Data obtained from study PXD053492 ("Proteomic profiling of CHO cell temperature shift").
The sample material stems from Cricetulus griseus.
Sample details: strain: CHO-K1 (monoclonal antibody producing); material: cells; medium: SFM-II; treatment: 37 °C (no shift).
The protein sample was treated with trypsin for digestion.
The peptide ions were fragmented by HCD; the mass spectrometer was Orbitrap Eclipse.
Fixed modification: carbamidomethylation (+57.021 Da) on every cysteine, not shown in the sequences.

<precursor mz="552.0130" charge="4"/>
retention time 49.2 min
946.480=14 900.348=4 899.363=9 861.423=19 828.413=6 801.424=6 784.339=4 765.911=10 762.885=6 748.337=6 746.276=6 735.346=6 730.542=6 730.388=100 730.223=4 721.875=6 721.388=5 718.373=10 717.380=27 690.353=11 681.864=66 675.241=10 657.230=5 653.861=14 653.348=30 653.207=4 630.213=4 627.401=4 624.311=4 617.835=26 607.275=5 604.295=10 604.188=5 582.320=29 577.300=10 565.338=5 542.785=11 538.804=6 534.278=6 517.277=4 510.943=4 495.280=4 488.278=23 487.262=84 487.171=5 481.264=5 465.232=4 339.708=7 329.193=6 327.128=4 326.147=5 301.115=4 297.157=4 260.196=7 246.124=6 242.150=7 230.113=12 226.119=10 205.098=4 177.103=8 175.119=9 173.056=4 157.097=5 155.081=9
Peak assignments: y1 = 175.119; y4 = 565.338; y5^2+ = 339.708; y8^2+ = 488.278; y9^2+ = 538.804; y10^2+ = 582.320; y11^2+ = 617.835; y12^2+ = 653.348; y13^2+ = 681.864; y14^2+ = 730.388; y14^3+ = 487.262; y15^2+ = 765.911; y15^3+ = 510.943; y16^2+ = 801.424; b2 = 173.056; b8 = 675.241; b9 = 746.276; b11 = 900.348; y14-H2O^2+ = 721.388; y14-NH3^2+ = 721.875; b8-H2O = 657.230; internal PG = 155.081; internal APG = 226.119; internal AAS = 230.113; internal AAPG = 297.157; internal GGDA = 301.115
Interpretation: DGMGGDAAAPGAASTPAELPHRR - 0.99
Modifications: none
Elemental formula: C90H145N31O32S
Monoisotopic mass: 2204.0393 Da
Share of listed intensity explained: 64%
Cleavages seen: 13 of 22
Protein: Lectin, mannose-binding, 1 (Lman1, A0A8C2LZ98)
Protein positions: 31-53
Precursor neutral mass: 2204.023 Da
Specificity: one end was not made by the enzyme